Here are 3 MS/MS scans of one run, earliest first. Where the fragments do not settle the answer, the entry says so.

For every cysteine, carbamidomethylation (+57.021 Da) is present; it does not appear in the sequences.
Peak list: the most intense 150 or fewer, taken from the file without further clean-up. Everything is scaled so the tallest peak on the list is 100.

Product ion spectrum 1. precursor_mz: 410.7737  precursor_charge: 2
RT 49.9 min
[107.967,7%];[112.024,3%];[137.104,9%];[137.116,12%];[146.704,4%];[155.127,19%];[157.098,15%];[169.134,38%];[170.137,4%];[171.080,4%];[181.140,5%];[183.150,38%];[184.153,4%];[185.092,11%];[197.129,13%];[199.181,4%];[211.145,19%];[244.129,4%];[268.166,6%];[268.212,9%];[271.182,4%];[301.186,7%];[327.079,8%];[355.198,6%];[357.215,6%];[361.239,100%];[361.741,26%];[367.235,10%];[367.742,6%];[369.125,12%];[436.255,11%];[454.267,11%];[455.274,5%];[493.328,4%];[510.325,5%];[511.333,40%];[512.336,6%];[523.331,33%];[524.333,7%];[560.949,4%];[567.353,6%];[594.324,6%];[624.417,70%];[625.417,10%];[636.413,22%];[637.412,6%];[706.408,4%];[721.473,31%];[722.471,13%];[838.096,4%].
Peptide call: VPLGSVIK[+8.0142]
Estimated probability: 0.99
Matched intensity: 73% | Bonds covered: 7 of 7 | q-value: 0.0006 | From protein: Amine oxidase [flavin-containing] B (MAOB, P27338) | Neutral mass: 819.533 Da
Peak assignments: 361.24 y7²⁺, 624.42 y6, 511.33 y5, 183.15 PL-CO internal, 169.13 a2, 721.47 y7, 361.74 y7²⁺ isotope, 155.13 y1, 211.15 PL internal, 197.13 b2, 722.47 y7 isotope, 137.12 y1-H2O, 436.26 b5-H2O, 454.27 b5, 625.42 y6 isotope, 367.24 b4, 268.21 y2, 355.20 PLGS internal, 512.34 y5 isotope, 357.22 LGSV internal, 268.17 PLG internal, 567.35 PLGSVI internal, 455.27 b5 isotope, 244.13 GSV internal, 170.14 a2 isotope, 184.15 PL-CO internal isotope, 493.33 y5-H2O

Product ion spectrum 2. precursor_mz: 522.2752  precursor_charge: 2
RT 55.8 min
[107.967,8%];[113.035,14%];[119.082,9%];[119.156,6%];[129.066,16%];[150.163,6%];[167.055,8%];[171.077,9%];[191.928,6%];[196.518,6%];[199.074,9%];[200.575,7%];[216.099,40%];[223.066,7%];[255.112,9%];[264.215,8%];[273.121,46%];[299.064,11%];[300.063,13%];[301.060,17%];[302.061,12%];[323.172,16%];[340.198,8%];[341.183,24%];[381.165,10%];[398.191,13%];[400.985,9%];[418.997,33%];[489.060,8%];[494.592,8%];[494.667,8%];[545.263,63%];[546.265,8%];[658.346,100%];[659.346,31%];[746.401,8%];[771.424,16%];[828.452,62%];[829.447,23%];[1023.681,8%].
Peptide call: TNGILFCGR[+6.0201]
Estimated probability: 0.99
Matched intensity: 56% | Bonds covered: 5 of 8 | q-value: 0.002 | From protein: Serpin B6 (SERPINB6, P35237) | Neutral mass: 1042.536 Da
Peak assignments: 658.35 y5, 545.26 y4, 828.45 y7, 273.12 b3, 216.10 b2, 659.35 y5 isotope, 771.42 y6, 398.19 y3, 381.17 y3-NH3, 199.07 b2-NH3, 255.11 b3-H2O, 546.27 y4 isotope

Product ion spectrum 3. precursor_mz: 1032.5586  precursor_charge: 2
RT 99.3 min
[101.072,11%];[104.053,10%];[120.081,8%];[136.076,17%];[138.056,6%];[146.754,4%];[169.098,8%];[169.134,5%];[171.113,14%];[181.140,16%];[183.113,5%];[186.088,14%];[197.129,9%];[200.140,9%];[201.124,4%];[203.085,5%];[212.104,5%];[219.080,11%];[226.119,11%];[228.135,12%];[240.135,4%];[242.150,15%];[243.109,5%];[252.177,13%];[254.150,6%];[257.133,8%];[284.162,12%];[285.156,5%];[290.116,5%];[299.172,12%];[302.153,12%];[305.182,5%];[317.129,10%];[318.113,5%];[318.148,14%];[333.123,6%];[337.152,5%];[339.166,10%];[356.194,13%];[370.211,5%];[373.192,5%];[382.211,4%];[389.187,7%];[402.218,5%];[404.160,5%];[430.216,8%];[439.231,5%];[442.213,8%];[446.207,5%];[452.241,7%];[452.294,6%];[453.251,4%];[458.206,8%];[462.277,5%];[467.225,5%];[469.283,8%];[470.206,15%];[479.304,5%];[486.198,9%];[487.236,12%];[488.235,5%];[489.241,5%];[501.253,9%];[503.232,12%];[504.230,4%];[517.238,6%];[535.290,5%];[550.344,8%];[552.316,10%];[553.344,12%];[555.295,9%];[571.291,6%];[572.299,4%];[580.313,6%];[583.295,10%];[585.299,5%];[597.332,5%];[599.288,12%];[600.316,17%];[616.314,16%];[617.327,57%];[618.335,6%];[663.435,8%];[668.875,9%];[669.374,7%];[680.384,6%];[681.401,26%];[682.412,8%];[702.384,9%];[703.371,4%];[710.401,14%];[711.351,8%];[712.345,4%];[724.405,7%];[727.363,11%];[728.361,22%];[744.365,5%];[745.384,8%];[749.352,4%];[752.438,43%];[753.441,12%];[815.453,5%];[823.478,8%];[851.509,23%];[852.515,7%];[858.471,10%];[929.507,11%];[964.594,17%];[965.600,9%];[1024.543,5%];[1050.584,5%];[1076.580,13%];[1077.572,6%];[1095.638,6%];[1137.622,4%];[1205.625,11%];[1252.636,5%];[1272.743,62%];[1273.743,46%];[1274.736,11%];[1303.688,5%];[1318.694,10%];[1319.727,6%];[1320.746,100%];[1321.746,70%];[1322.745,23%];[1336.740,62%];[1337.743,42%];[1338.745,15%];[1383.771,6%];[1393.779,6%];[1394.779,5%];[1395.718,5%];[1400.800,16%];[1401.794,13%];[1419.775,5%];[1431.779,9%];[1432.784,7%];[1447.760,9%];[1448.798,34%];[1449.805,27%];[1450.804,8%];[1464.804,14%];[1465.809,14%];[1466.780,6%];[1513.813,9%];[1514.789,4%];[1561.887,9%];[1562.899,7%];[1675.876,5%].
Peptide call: VAMANIQPQM[+15.9949]LVAGATSIAR[+6.0201]
Estimated probability: 0.70
Alternatives: VAM[+15.9949]ANIQPQMLVAGATSIAR[+6.0201] [0.25]
The site of the modification is ambiguous.
From protein: Vinculin (VCL, P18206) | Neutral mass: 2063.103 Da
Peak assignments, assuming the first: 1272.74 y13-CH4SO, 1336.74 y13, 1273.74 y13-CH4SO isotope, 752.44 y8, 1337.74 y13 isotope, 681.40 y7, 851.51 y9, 600.32 b6, 964.59 y10, 181.14 y1, 1400.80 y14-CH4SO, 470.21 b5-NH3, 1338.75 y13 2nd isotope, 1464.80 y14, 1465.81 y14 isotope, 171.11 b2, 1401.79 y14-CH4SO isotope, 356.19 NIQ internal, 252.18 y2, 228.14 VAG internal, 753.44 y8 isotope, 302.15 b3, 553.34 y5, 299.17 ANI internal, 487.24 b5, 1274.74 y13-CH4SO 2nd isotope, 101.07 Imm-Q, 104.05 Imm-M, 583.30 b6-NH3, 317.13 MAN internal, 1447.76 y14-NH3, 965.60 y10 isotope, 668.88 y13²⁺, 711.35 b7-NH3, 430.22 MANI internal, 852.52 y9 isotope, 669.37 y13²⁺ isotope, 389.19 QM[+15.9949]L internal, 1319.73 y13-NH3, 452.29 y4, 488.24 b5 isotope, 373.19 b4, 453.25 NIQP internal

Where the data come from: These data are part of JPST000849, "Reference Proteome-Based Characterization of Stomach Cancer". The sample originates from Homo sapiens. Sample conditions: strain: SNU-5; material: cells; health: stomach cancer; fraction: fraction 7. Digested with trypsin. Acquisition details: instrument Q Exactive, fragmentation HCD.